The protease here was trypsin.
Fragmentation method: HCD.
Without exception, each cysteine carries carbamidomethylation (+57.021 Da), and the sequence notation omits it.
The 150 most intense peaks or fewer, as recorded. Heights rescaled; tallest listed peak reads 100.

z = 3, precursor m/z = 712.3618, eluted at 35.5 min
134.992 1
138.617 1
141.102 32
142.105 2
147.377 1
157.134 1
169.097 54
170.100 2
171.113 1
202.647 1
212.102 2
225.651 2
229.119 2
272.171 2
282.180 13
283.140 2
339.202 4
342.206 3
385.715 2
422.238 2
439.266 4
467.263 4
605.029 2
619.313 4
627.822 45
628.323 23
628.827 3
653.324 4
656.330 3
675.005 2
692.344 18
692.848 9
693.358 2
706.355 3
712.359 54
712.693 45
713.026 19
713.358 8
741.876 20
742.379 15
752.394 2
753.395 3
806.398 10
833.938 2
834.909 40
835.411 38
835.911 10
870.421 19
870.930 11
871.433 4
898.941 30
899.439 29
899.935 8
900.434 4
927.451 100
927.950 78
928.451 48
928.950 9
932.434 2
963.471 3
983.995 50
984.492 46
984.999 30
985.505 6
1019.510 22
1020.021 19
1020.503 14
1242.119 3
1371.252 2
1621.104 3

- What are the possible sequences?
  PALGGAGEVEPGGMAASPTGRPR, 99%

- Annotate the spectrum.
  y2 (272.171), y7++ (385.715), y13++ (627.822), y14++ (692.344), y15++ (741.876), y16++ (806.398), y17++ (834.909), y18++ (870.421), y19++ (898.941), y20++ (927.451), y21++ (983.995), y21+++ (656.330), y22++ (1019.510), b2 (169.097), b3 (282.180), b4 (339.202), b6 (467.263), b8 (653.324), b9 (752.394), y7-NH3 (753.395), y13-NH3++ (619.313), a2 (141.102), a6 (439.266), precursor-H2O+++ (706.355), precursor+++ (712.359), int LG (171.113), int PGG (212.102), int EV (229.119), a2 iso1 (142.105), b2 iso1 (170.100), y13++ iso1 (628.323), y13++ iso2 (628.827), y14++ iso1 (692.848), precursor+++ iso1 (712.693), precursor+++ iso2 (713.026), precursor+++ iso3 (713.358), y15++ iso1 (742.379), y17++ iso1 (835.411), y17++ iso2 (835.911), y18++ iso1 (870.930), y18++ iso2 (871.433), y19++ iso1 (899.439), y19++ iso2 (899.935), y19++ iso3 (900.434), y20++ iso1 (927.950), y20++ iso2 (928.451), y20++ iso3 (928.950), y21++ iso1 (984.492), y21++ iso2 (984.999), y21++ iso3 (985.505), y22++ iso1 (1020.021)